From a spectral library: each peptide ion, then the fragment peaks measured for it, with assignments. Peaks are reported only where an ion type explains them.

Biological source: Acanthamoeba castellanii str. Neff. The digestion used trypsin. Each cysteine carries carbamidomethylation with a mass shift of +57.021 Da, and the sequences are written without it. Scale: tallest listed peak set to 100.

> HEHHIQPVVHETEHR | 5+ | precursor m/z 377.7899
110.072	99 [imm H]
175.119	19 [y1]
267.109	6 [b2]
271.117	9 [b4++]
312.178	9 [y2]
327.658	7 [b5++]
386.157	10 [b3-H2O]
440.215	8 [b7++]
489.747	10 [b8++]
542.261	7 [y4]
671.308	34 [y5]
782.366	100 [b6]
808.369	60 [y6]
Reliability: very high, 99%

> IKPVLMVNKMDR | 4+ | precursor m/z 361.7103
104.053	40 [imm M]
169.133	30 [internal PV-CO]
175.119	31 [y1]
197.129	11 [internal PV]
203.121	57 [internal MV-CO]
217.137	12 [internal LM-CO]
226.156	6 [internal KP]
231.116	9 [internal MV]
242.187	3 [b2]
243.145	3 [internal NK]
245.131	7 [internal LM]
290.146	7 [y2]
310.213	9 [internal PVL]
323.654	3 [y5-NH3++]
325.224	8 [internal KPV]
373.187	3 [y6-NH3++]
410.312	17 [a4]
421.187	37 [y3]
421.279	9 [b4-NH3]
438.306	10 [b4]
549.282	28 [y4]
601.823	4 [y10++]
646.298	12 [y5-NH3]
663.325	100 [y5]
762.393	70 [y6]
893.427	57 [y7]
Reliability: very high, 99%

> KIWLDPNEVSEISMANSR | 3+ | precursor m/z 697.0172
102.056	13 [imm E]
104.053	3 [imm M]
175.119	5 [y1]
189.086	2 [internal SE-CO]
199.072	2 [internal SE-H2O]
201.124	5 [internal IS]
212.103	5 [internal PN]
217.082	8 [internal SE]
229.119	2 [internal LD]
242.186	3 [b2]
262.151	5 [y2]
300.172	3 [internal IW]
341.146	11 [internal PNE]
376.195	7 [y3]
415.197	3 [internal WLD]
428.267	3 [b3]
430.208	2 [y4-NH3]
440.215	4 [internal LDPN]
447.231	23 [y4]
456.171	6 [internal DPNE]
527.247	2 [internal PNEVS]
541.351	10 [b4]
578.272	29 [y5]
648.277	4 [y6-NH3]
656.379	25 [b5]
665.304	100 [y6]
760.376	2 [y7-H2O]
778.388	40 [y7]
867.471	19 [b7]
907.430	21 [y8]
968.526	5 [a8]
976.449	4 [y9-H2O]
994.463	61 [y9]
996.511	66 [b8]
1093.532	6 [y10]
1095.584	13 [b9]
1164.610	10 [b10-H2O]
1182.614	6 [b10]
1293.640	6 [b11-H2O]
1311.656	19 [b11]
Reliability: very high, 99%

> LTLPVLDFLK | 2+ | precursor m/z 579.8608
120.081	1 [imm F]
129.103	1 [y1-H2O]
130.087	1 [y1-NH3]
147.113	3 [y1]
187.144	10 [a2]
197.129	23 [b2-H2O]
211.145	1 [internal LP]
215.139	11 [b2]
260.198	1 [y2]
310.213	10 [b3-H2O]
376.187	4 [internal LDF]
407.267	6 [y3]
425.240	9 [internal PVLD]
489.272	2 [internal LDFL]
522.293	5 [y4]
572.308	10 [internal PVLDF]
635.377	16 [y5]
685.393	7 [internal PVLDFL]
734.446	9 [y6]
813.483	2 [y7-H2O]
831.498	100 [y7]
944.582	16 [y8]
1045.626	5 [y9]
Reliability: very high, 99%